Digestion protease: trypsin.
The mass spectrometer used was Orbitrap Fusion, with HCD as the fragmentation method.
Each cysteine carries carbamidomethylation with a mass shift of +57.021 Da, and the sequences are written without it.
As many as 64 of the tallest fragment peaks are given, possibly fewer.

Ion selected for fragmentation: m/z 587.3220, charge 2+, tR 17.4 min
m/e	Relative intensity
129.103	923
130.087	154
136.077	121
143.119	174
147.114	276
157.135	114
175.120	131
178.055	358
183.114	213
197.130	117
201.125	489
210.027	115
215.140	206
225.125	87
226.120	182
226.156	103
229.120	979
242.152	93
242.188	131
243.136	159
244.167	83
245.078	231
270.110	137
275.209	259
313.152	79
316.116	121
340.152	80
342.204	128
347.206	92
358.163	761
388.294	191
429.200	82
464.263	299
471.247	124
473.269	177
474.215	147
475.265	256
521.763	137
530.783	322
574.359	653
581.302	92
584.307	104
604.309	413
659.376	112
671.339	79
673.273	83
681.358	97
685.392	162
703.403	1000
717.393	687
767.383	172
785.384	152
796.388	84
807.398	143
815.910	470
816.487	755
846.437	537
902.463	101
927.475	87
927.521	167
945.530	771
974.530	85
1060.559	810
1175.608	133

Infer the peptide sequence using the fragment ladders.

For the precursor at m/z 587.3220 in charge state 2+, the neutral mass is 1172.629 Da.

y fragments, read from the C-terminus, starting with one water and one proton (19.018):
y1 147.114: +128.096 = K
y2 275.209: +128.095 = K
y3 388.294: +113.085 = L/I
y? 574.359: +186.065 = possibly W, or A + D, or E + G
y? 703.403: +129.044 = E
y? 816.487: +113.084 = L/I
y? 945.530: +129.043 = E
y? 1060.559: +115.029 = D
Between the last y ion and the whole peptide (MH+): 113.08 = L/I

Series: b; read from: N-terminus; start: a proton (1.007):
b2 229.120: +228.113 = possibly D + L/I, or E + V, or M + P
b3 358.163: +129.043 = E
b4 471.247: +113.084 = L/I

From these steps alone: LDELE{186.065}LKK. L = Leu or Ile.

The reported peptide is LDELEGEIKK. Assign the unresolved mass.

GE weighs 186.064, for the gap of 186.065.
Whole peptide: calculated 1172.629 Da, measured 1172.629.

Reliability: high
Peaks accounted for:
| m/z | ion |
|---|---|
| 147.11 | y_1 |
| 275.21 | y_2 |
| 388.29 | y_3 |
| 574.36 | y_5 |
| 703.40 | y_6 |
| 816.49 | y_7 |
| 945.53 | y_8 |
| 473.27 | y_8++ |
| 1060.56 | y_9 |
| 530.78 | y_9++ |
| 229.12 | b_2 |
| 358.16 | b_3 |
| 471.25 | b_4 |
| 129.10 | y_1-H2O |
| 130.09 | y_1-NH3 |
| 685.39 | y_6-H2O |
| 927.52 | y_8-H2O |
| 464.26 | y_8-H2O++ |
| 340.15 | b_3-H2O |
| 201.13 | a_2 |
| 215.14 | internal-EL-CO |
| 225.13 | internal-EL-H2O |
| 242.19 | internal-IK |
| 243.14 | internal-EL |
| 245.08 | internal-DE |
| 316.12 | internal-EGE |
| 429.20 | internal-ELEG |
Probable co-eluting peptide: KPGDSVSNKELEQATR/3 at m/z 586.97, with y_1 175.12, b_2 226.16, y_3 347.21, y_4 475.27, b_6 584.31, y_5 604.31, b_7 671.34, y_6 717.39, b_8 785.38, y_7 846.44, y_8 974.53, y_10 1175.61